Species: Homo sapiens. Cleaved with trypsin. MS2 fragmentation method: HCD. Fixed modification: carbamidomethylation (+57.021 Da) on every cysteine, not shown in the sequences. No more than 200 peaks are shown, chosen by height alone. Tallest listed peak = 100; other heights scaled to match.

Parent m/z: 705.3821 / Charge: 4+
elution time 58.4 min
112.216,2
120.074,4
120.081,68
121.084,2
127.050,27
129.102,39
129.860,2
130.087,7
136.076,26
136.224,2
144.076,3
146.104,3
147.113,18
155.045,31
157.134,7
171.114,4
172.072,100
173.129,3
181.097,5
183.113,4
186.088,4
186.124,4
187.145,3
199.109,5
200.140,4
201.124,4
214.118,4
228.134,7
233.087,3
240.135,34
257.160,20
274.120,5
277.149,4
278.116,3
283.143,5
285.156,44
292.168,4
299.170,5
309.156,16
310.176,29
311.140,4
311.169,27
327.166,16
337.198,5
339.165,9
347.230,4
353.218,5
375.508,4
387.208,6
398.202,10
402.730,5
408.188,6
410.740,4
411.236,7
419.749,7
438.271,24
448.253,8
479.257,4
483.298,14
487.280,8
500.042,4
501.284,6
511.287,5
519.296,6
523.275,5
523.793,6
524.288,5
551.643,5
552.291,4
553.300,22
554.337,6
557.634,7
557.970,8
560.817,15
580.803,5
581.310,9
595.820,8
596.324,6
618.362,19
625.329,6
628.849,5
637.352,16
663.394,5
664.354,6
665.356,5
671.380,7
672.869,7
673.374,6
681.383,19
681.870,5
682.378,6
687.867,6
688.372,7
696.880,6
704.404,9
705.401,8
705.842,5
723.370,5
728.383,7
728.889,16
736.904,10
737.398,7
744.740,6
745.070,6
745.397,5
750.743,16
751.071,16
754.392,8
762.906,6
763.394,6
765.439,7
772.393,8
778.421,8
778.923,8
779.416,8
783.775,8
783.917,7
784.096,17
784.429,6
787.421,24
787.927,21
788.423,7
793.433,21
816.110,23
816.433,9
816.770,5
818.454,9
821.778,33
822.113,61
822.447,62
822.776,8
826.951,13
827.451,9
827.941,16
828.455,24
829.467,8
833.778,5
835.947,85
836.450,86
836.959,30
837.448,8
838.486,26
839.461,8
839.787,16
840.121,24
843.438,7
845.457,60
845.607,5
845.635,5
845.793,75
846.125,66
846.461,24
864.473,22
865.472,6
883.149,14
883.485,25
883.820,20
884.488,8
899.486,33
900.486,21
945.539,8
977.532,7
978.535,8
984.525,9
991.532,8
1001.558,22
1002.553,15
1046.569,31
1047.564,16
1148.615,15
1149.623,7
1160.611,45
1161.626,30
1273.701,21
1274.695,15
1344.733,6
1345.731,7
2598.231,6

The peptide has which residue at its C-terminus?
That is lysine (K).

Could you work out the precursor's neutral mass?
The neutral mass is 2817.499 Da, from (m/z − 1.00728) × 4.

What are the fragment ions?
147.113  y(1)
310.176  y(2)
438.271  y(3)
553.300  y(4)
277.149  y(4) 2+
681.383  y(5)
828.455  y(6)
899.486  y(7)
1046.569  y(8)
523.793  y(8) 2+
1160.611  y(9)
580.803  y(9) 2+
1273.701  y(10)
637.352  y(10) 2+
1344.733  y(11)
672.869  y(11) 2+
736.904  y(12) 2+
787.421  y(13) 2+
835.947  y(14) 2+
557.634  y(14) 3+
750.743  y(18) 3+
783.775  y(19) 3+
821.778  y(20) 3+
845.457  y(21) 3+
883.149  y(22) 3+
172.072  b(2)
285.156  b(3)
838.486  b(8)
419.749  b(8) 2+
1001.558  b(9)
501.284  b(9) 2+
1148.615  b(10)
129.102  y(1)-H2O
130.087  y(1)-NH3
292.168  y(2)-H2O
728.383  y(12)-NH3 2+
778.421  y(13)-H2O 2+
826.951  y(14)-H2O 2+
155.045  b(2)-NH3
339.165  b(4)-NH3
410.740  b(8)-H2O 2+
411.236  b(8)-NH3 2+
984.525  b(9)-NH3
728.889  b(13)-H2O 2+
144.076  a(2)
257.160  a(3)
171.114  PT-CO internal
181.097  PT-H2O internal
186.088  AN internal
186.124  NV-CO internal
199.109  PT internal
200.140  NL-CO internal
214.118  NV internal
228.134  NL internal
283.143  YF-CO internal
299.170  NLA internal
309.156  PTQ-H2O internal
311.140  YF internal
327.166  PTQ internal
398.202  PTQA internal
511.287  PTQAL internal
519.296  FKDK internal
625.329  PTQALN internal
120.081  imm F
136.076  imm Y
121.084  imm F 13C
557.970  y(14) 3+ 13C
673.374  y(11) 2+ 13C
751.071  y(18) 3+ 13C
778.923  y(13)-H2O 2+ 13C
787.927  y(13) 2+ 13C
788.423  y(13) 2+ 13C2
822.113  y(20) 3+ 13C
822.447  y(20) 3+ 13C2
822.776  y(20) 3+ 13C3
827.451  y(14)-H2O 2+ 13C
836.450  y(14) 2+ 13C
836.959  y(14) 2+ 13C2
845.793  y(21) 3+ 13C
846.125  y(21) 3+ 13C2
846.461  y(21) 3+ 13C3
883.485  y(22) 3+ 13C
883.820  y(22) 3+ 13C2
900.486  y(7) 13C
1002.553  b(9) 13C
1047.564  y(8) 13C
1149.623  b(10) 13C
1274.695  y(10) 13C
1345.731  y(11) 13C

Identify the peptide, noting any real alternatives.
GNLANVIRYFPTQALNFAFKDKYK (secure)

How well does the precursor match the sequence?
Calc. m/z 705.3814, error +0.9 ppm.

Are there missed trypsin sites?
The number of missed sites is 3: after R8, K20 and K22.